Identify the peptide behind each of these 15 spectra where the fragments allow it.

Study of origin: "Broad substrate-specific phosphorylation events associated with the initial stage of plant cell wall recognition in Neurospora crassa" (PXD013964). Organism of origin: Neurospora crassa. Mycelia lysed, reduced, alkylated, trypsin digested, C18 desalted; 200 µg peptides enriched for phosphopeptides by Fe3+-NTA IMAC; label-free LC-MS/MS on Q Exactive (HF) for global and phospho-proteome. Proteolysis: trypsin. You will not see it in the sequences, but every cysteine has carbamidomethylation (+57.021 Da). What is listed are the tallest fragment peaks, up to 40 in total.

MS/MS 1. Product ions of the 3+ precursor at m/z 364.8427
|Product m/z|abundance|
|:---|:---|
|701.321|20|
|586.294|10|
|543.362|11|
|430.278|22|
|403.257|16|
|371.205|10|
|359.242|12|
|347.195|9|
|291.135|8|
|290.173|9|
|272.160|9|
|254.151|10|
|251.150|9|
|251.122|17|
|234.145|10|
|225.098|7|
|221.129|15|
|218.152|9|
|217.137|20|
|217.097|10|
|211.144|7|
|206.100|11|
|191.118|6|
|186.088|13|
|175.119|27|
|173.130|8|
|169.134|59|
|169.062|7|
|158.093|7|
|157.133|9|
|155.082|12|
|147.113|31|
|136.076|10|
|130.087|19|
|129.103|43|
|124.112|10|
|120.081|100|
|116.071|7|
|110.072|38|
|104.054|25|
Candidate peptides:
  LMFDNTHSK 99%
Precursor error: -0.6 ppm
Bond coverage: 5 of 8
Protein match: Translation initiation factor eIF2B subunit delta (NCU01468, Q7RXW3)
Organism: Neurospora crassa
Neutral mass: 1091.506 Da
Fragment matches: 104.05 (immonium M); 110.07 (immonium H); 120.08 (immonium F); 129.10 (y1-18); 130.09 (y1-17); 147.11 (y1); 217.14 (a2); 225.10 (internal-HS); 234.15 (y2); 371.21 (y3); 586.29 (y5); 701.32 (y6)

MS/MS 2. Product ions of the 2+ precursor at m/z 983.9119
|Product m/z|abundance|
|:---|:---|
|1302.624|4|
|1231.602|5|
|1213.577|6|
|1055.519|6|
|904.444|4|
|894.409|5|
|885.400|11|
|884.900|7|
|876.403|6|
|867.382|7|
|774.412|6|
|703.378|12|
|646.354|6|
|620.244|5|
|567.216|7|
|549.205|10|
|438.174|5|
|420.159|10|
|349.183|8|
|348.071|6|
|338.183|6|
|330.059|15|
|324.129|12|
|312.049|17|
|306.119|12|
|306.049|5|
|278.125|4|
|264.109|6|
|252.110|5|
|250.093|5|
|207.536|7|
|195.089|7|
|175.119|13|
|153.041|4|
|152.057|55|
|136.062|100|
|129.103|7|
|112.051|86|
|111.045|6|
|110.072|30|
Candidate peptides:
  EGHNEAGTTS(ph)EAGPSLSSR 55%
  EGHNEAGTT(ph)SEAGPSLSSR 20%
  EGHNEAGT(ph)TSEAGPSLSSR 20%
Too few site-determining ions to place the modification firmly.
Protein match: HTH La-type RNA-binding domain-containing protein (NCU02720, Q7SGC9)
Organism: Neurospora crassa
Neutral mass: 1965.809 Da
Fragment matches for the first candidate: 110.07 (immonium H); 175.12 (y1); 306.12 (b3-18); 324.13 (b3); 349.18 (y3); 420.16 (b4-18); 438.17 (b4); 549.21 (b5-18); 567.22 (b5); 620.24 (b6-18); 646.35 (y6); 703.38 (y7); 774.41 (y8); 1231.60 (y13-98); 1302.62 (y14-98)

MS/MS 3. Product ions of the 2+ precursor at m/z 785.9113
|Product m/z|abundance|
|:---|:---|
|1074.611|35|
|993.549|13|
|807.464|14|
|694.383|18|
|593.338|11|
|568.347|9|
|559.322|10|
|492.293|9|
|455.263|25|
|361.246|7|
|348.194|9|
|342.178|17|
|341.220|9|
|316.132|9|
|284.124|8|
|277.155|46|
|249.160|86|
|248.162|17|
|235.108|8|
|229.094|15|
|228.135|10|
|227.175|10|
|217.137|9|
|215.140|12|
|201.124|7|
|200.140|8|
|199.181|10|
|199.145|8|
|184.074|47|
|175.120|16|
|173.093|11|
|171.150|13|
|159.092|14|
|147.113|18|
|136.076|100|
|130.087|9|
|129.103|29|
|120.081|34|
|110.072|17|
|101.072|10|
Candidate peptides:
  LYATEWLTTMLTK 99%
Precursor error: -2.0 ppm
Bond coverage: 10 of 12
Protein match: Protein stu-1 (stu-1, Q7S9L2)
Organism: Neurospora crassa
Neutral mass: 1569.808 Da
Fragment matches: 129.10 (y1-18); 130.09 (y1-17); 136.08 (immonium Y); 147.11 (y1); 159.09 (immonium W); 173.09 (internal-AT); 215.14 (internal-LT); 235.11 (internal-YA); 248.16 (y2); 249.16 (a2); 277.16 (b2); 316.13 (internal-EW); 348.19 (b3); 361.25 (y3); 492.29 (y4); 593.34 (y5); 694.38 (y6); 807.46 (y7); 993.55 (y8)

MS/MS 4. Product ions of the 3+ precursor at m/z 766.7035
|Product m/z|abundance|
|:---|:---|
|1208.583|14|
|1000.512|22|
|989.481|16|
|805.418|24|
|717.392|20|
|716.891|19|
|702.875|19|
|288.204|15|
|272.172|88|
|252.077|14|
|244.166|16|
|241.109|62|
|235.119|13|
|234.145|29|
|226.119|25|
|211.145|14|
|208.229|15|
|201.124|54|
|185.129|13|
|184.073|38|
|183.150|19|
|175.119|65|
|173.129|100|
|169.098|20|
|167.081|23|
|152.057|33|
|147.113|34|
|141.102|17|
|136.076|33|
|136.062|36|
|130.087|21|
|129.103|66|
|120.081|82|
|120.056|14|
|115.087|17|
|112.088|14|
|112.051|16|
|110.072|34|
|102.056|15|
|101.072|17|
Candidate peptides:
  SIPSRPQFANLDS(ph)PYEQLR 75%
  SIPS(ph)RPQFANLDSPYEQLR 15%
Too few site-determining ions to place the modification firmly.
Protein match: DASH complex subunit ASK1 (NCU05280, Q7S8K5)
Organism: Neurospora crassa
Neutral mass: 2297.089 Da
Fragment matches for the first candidate: 101.07 (immonium Q); 102.06 (immonium E); 112.09 (immonium R-17); 120.08 (immonium F); 136.08 (immonium Y); 173.13 (a2); 175.12 (y1); 201.12 (b2); 288.20 (y2); 805.42 (y6); 989.48 (y8-98); 1000.51 (y17-98^2)

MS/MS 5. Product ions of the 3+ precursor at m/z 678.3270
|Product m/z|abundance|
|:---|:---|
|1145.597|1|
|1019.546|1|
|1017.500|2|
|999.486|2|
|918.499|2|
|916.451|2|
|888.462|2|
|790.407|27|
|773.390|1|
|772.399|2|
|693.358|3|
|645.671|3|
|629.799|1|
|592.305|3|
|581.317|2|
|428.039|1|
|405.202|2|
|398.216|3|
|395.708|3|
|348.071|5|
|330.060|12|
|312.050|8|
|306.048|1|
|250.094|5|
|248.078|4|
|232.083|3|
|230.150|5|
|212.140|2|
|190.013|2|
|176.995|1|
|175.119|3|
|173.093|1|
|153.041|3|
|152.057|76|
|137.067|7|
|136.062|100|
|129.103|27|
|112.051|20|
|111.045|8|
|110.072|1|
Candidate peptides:
  RS(ph)ATGTTSTATKPTASSATR 30%
  RSAT(ph)GTTSTATKPTASSATR 20%
  RSATGTTS(ph)TATKPTASSATR 15%
  RSATGT(ph)TSTATKPTASSATR 10%
  none of these 25%
Too few site-determining ions to place the modification firmly.
Neutral mass: 2031.959 Da
Fragment matches for the first candidate: 175.12 (y1); 395.71 (y8^2); 398.22 (b4-98); 592.31 (y6); 645.67 (precursor-98^3); 693.36 (y7); 772.40 (y8-18); 790.41 (y8); 916.45 (b10-98); 918.50 (y9); 1017.50 (b11-98); 1019.55 (y10); 1145.60 (b12-98)

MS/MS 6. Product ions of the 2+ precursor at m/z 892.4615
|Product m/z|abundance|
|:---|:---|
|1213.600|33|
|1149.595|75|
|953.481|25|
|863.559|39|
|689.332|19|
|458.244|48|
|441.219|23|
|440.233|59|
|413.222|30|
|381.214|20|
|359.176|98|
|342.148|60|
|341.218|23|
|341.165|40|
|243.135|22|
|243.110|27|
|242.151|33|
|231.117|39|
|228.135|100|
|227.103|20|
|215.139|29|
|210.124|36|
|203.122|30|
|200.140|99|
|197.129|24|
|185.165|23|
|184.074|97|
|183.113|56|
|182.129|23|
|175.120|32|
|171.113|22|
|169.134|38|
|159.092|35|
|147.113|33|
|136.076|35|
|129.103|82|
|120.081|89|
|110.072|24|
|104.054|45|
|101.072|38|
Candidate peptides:
  QVMVIPVGM(ox)GFLDYAK 90%
Precursor error: +2.0 ppm
Bond coverage: 6 of 15
Protein match: threonine--tRNA ligase (NCU02380, V5IKE8)
Organism: Neurospora crassa
Neutral mass: 1782.908 Da
Fragment matches: 101.07 (a1); 104.05 (immonium M); 120.08 (immonium F); 129.10 (y1-18); 136.08 (immonium Y); 147.11 (y1); 169.13 (internal-PV-28); 197.13 (internal-PV); 200.14 (a2); 203.12 (internal-VM-28); 210.12 (b2-18); 228.14 (b2); 231.12 (internal-VM); 341.17 (b3-18); 342.15 (b3-17); 359.18 (b3); 381.21 (y3); 440.23 (b4-18); 441.22 (b4-17); 458.24 (b4); 953.48 (y9-64); 1149.60 (y11-64); 1213.60 (y11)

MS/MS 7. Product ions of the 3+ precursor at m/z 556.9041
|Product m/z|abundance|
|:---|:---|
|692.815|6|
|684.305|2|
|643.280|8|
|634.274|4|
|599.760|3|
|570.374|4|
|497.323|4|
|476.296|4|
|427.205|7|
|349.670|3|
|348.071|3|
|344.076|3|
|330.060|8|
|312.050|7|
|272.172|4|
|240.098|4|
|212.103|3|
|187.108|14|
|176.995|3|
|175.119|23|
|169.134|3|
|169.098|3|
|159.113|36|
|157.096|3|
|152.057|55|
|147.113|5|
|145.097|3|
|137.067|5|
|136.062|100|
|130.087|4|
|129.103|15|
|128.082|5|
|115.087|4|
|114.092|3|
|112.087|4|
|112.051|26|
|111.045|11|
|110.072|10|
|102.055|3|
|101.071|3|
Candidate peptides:
  SVVSAS(ph)SASDRDHDR 40%
  SVVS(ph)ASSASDRDHDR 35%
  SVVSASS(ph)ASDRDHDR 10%
  SVVSASSAS(ph)DRDHDR 5%
Too few site-determining ions to place the modification firmly.
Protein match: DUF8035 domain-containing protein (NCU00627, Q7SI25)
Organism: Neurospora crassa
Neutral mass: 1667.690 Da
Fragment matches for the first candidate: 110.07 (immonium H); 112.09 (immonium R-17); 159.11 (a2); 169.10 (b2-18); 175.12 (y1); 187.11 (b2); 349.67 (y5^2); 427.21 (y3); 599.76 (y11-98^2); 643.28 (y12-98^2); 692.82 (y13-98^2)

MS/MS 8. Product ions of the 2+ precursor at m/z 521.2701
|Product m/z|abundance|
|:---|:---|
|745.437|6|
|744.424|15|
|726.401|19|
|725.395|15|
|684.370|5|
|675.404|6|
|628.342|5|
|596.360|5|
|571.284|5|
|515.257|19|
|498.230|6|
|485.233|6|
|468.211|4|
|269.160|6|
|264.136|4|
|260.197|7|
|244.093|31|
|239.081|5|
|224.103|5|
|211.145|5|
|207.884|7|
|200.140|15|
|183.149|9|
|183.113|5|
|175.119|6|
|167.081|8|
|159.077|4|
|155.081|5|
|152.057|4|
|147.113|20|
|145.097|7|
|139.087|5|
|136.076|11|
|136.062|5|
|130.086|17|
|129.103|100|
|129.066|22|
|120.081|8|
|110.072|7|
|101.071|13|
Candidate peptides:
  AKS(ph)TSNLLK 95%
Precursor error: -1.0 ppm
Bond coverage: 4 of 8
Protein match: TORC1 subunit TCO89 (NCU04795, Q7S6P0)
Organism: Neurospora crassa
Neutral mass: 1040.526 Da
Fragment matches: 129.10 (y1-18); 130.09 (y1-17); 147.11 (y1); 183.11 (b2-17); 200.14 (b2); 260.20 (y2); 269.16 (b3-98); 571.28 (b6-98); 675.40 (y6); 684.37 (b7-98); 744.42 (y7-98)

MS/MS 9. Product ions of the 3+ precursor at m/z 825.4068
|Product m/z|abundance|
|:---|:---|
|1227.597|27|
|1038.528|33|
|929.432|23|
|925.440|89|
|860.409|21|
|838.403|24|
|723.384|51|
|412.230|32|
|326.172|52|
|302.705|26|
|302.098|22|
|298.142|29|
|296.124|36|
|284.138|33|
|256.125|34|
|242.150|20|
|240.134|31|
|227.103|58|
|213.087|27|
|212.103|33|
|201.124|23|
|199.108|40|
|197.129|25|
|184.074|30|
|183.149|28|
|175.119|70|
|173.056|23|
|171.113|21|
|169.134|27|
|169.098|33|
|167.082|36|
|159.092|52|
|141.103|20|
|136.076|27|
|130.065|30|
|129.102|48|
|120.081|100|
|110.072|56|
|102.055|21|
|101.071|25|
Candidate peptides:
  SST(ph)PTTLGVIQTGLLSDYNGITR 15%
  S(ph)STPTTLGVIQTGLLSDYNGITR 10%
  SSTPTTLGVIQT(ph)GLLSDYNGITR 10%
  SS(ph)TPTTLGVIQTGLLSDYNGITR 10%
  none of these 55%
Too few site-determining ions to place the modification firmly.
Neutral mass: 2473.199 Da
Fragment matches for the first candidate: 101.07 (immonium Q); 136.08 (immonium Y); 175.12 (y1); 723.38 (y6); 838.40 (y7); 925.44 (y8); 1038.53 (y9)

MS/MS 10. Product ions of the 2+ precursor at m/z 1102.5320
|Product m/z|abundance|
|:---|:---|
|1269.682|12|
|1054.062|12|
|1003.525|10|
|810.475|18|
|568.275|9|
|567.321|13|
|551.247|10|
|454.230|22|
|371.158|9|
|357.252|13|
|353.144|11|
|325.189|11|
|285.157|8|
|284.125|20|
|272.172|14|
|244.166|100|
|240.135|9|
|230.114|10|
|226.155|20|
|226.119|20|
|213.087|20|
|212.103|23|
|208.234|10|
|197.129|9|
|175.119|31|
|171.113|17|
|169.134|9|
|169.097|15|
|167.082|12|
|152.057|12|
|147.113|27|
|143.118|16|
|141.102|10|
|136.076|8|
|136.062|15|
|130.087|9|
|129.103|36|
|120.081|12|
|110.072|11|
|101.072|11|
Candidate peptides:
  GLNPDASLS(ph)PSSSTPNLEIPK 75%
  GLNPDAS(ph)LSPSSSTPNLEIPK 5%
  none of these 20%
Too few site-determining ions to place the modification firmly.
Protein match: Uncharacterized protein (NCU08695, Q7S855)
Organism: Neurospora crassa
Neutral mass: 2203.049 Da
Fragment matches for the first candidate: 129.10 (y1-18); 130.09 (y1-17); 143.12 (a2); 147.11 (y1); 171.11 (b2); 226.16 (y2-18); 244.17 (y2); 284.13 (internal-PDA); 285.16 (b3); 325.19 (internal-LNP); 357.25 (y3); 371.16 (internal-PDAS); 454.23 (internal-PNLE); 551.25 (b6-17); 568.28 (b6); 810.48 (y7); 1269.68 (y12)

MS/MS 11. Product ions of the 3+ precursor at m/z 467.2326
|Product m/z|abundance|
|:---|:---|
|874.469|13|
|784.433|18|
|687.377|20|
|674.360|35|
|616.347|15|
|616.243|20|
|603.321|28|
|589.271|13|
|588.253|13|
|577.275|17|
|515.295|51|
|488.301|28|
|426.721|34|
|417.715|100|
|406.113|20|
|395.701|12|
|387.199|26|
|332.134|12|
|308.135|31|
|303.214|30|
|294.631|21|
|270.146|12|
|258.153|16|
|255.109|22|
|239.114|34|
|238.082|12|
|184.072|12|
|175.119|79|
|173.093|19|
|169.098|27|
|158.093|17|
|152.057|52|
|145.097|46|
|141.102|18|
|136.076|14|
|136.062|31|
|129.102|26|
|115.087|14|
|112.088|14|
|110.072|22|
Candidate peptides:
  THS(ph)PIPATPDRK 90%
Precursor error: +7.3 ppm
Bond coverage: 7 of 11
Protein match: von Willebrand RING finger domain-containing protein (NCU07565, Q7S1Y8)
Organism: Neurospora crassa
Neutral mass: 1398.676 Da
Fragment matches: 110.07 (immonium H); 112.09 (immonium R-17); 129.10 (y1-18); 239.11 (b2); 258.15 (y4^2); 270.15 (internal-PAT); 303.21 (y2); 308.14 (b3-98); 406.11 (b3); 515.30 (y4); 588.25 (a5); 616.24 (b5); 616.35 (y5); 687.38 (y6); 784.43 (y7)

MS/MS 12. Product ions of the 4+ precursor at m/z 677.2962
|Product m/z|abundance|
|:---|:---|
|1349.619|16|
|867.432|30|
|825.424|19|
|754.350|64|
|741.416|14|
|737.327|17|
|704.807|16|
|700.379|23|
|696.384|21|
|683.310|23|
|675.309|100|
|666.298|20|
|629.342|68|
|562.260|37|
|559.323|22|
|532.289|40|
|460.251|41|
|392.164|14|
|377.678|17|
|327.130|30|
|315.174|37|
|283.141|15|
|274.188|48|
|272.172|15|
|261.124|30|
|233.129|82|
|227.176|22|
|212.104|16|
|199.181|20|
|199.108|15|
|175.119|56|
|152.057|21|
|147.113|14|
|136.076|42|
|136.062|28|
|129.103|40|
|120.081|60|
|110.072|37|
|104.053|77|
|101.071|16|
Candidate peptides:
  FSSASHNQHPM(ox)VS(ph)PSNMAAPPYPR 30%
  FS(ph)SASHNQHPM(ox)VSPSNMAAPPYPR 25%
  FSS(ph)ASHNQHPM(ox)VSPSNMAAPPYPR 15%
  FSSAS(ph)HNQHPM(ox)VSPSNMAAPPYPR 10%
  none of these 20%
Too few site-determining ions to place the modification firmly.
Neutral mass: 2705.156 Da
Fragment matches for the first candidate: 101.07 (immonium Q); 104.05 (immonium M); 110.07 (immonium H); 120.08 (immonium F); 136.08 (immonium Y); 175.12 (y1); 272.17 (y2); 315.17 (y5^2); 532.29 (y4); 629.34 (y5); 700.38 (y6); 704.81 (b13-98^2)

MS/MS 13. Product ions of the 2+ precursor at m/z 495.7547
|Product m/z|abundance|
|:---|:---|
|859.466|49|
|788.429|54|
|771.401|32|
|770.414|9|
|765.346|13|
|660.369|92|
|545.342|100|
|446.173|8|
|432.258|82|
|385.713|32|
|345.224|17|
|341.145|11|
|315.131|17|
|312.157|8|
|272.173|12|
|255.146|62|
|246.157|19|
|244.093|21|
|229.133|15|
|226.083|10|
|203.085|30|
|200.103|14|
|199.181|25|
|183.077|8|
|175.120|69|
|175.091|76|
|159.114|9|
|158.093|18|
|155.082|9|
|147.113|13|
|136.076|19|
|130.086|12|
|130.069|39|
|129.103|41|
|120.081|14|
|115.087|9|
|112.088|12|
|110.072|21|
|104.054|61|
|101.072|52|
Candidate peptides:
  MAQDISVAR 99%
Precursor error: -1.6 ppm
Bond coverage: 8 of 8
Protein match: RNA-binding protein (NCU04273, Q1K795)
Organism: Neurospora crassa
Neutral mass: 989.495 Da
Fragment matches: 101.07 (immonium Q); 104.05 (immonium M); 112.09 (immonium R-17); 158.09 (y1-17); 175.09 (a2); 175.12 (y1); 200.10 (internal-AQ); 203.09 (b2); 229.13 (y2-17); 244.09 (internal-QD); 246.16 (y2); 315.13 (internal-AQD); 345.22 (y3); 385.71 (y7-18^2); 432.26 (y4); 446.17 (b4); 545.34 (y5); 660.37 (y6); 770.41 (y7-18); 771.40 (y7-17); 788.43 (y7); 859.47 (y8)

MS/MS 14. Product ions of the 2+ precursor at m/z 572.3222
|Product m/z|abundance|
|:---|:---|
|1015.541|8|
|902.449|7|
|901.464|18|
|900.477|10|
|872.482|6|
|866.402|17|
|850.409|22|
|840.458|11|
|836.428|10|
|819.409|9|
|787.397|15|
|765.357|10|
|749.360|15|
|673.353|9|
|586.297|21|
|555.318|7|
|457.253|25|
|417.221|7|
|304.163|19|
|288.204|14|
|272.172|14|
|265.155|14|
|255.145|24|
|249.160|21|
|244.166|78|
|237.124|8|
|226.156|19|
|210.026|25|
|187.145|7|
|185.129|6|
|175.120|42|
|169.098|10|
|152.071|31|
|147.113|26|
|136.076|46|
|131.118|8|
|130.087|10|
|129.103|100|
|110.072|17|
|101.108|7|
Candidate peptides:
  KGTGTLDNLPK 99%
Precursor error: +0.3 ppm
Bond coverage: 5 of 10
Protein match: Phosphotransferase (emp-1, V5IP98)
Organism: Neurospora crassa
Neutral mass: 1142.630 Da
Fragment matches: 101.11 (a1); 129.10 (y1-18); 130.09 (y1-17); 147.11 (y1); 169.10 (b2-17); 226.16 (y2-18); 244.17 (y2); 673.35 (b7); 787.40 (b8); 872.48 (a9); 900.48 (b9); 1015.54 (y10)

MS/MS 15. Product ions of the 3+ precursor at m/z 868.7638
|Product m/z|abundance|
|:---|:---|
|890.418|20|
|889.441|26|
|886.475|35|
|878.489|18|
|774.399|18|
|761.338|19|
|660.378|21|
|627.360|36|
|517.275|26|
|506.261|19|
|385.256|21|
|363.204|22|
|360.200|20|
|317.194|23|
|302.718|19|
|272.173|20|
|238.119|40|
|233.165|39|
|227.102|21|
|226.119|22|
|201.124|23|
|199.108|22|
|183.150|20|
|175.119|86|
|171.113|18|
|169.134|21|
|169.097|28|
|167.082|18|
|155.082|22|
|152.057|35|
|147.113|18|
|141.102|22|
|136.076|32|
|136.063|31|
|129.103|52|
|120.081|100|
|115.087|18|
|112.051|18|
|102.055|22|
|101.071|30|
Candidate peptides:
  LPSPPPAPEIQIGPTS(ph)PAM(ox)GPIANR 85%
  none of these 15%
Precursor error: -4.7 ppm
Bond coverage: 6 of 24
Protein match: Mob1 family protein (mob1-2, Q7S9M7)
Organism: Neurospora crassa
Neutral mass: 2603.270 Da
Fragment matches: 101.07 (immonium Q); 102.06 (immonium E); 175.12 (y1); 183.15 (a2); 360.20 (y3); 363.20 (internal-PPPA); 506.26 (y10-98^2); 627.36 (y6); 660.38 (b7); 774.40 (y7); 878.49 (y9-64); 886.48 (b9)